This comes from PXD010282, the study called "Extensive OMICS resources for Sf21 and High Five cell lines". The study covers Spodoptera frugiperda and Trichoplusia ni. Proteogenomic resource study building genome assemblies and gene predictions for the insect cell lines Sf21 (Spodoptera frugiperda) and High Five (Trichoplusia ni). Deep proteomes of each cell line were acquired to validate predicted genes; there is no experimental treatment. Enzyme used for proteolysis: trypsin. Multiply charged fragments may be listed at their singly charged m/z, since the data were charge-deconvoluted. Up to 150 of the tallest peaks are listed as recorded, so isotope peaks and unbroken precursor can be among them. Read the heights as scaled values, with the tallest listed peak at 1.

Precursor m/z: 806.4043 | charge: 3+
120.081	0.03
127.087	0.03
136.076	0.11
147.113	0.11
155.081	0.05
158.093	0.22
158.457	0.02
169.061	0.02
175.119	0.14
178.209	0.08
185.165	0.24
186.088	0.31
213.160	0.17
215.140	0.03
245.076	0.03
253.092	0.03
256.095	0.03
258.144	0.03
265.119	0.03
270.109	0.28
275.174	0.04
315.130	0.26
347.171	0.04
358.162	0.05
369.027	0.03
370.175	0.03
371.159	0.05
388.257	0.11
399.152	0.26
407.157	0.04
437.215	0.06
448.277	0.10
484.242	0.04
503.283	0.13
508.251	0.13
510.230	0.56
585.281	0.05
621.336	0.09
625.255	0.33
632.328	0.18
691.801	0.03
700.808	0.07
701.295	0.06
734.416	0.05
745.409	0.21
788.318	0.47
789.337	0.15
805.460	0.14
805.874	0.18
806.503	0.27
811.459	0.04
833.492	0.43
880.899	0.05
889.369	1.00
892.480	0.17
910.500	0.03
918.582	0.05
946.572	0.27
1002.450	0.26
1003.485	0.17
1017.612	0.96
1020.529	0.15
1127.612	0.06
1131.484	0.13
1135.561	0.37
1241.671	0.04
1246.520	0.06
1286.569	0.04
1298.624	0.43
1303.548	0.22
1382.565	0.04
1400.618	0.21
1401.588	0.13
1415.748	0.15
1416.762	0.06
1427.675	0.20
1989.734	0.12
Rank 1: LVLLAAHDIAPGDELTYDYGDR
Conf.: very strong
Mods: none; Elemental formula: C108H165N27O36; Theoretical neutral mass: 2416.1911 Da; Mass error: +0.0 ppm; Share of listed intensity explained: 59%; Source protein: [histone H4]-lysine(20) N-methyltransferase (LOC113502956, A0A7E5WK64); Stretches of unproven order: L1-V2, L3-D8, G20-D21
Annotated peaks: y1 = 175.119; y3 = 347.171; y4 = 510.230; y5 = 625.255; y6 = 788.318; y7 = 889.369; y8 = 1002.450; y9 = 1131.484; y10 = 1246.520; y11 = 1303.548; y12 = 1400.618; y12++ = 700.808; b2 = 213.160; b8 = 833.492; b9 = 946.572; b10 = 1017.612; b14 = 1415.748; y1-NH3 = 158.093; y12-H2O = 1382.565; y12-H2O++ = 691.801; a2 = 185.165; a9 = 918.582; int PG-CO = 127.087; int PG = 155.081; int LT = 215.140; int DE = 245.076; int HD = 253.092; int TY = 265.119; int PGD = 270.109; int DEL = 358.162; int PGDE = 399.152; int AHDI = 437.215; immonium Y = 136.076; b14 M+1 = 1416.762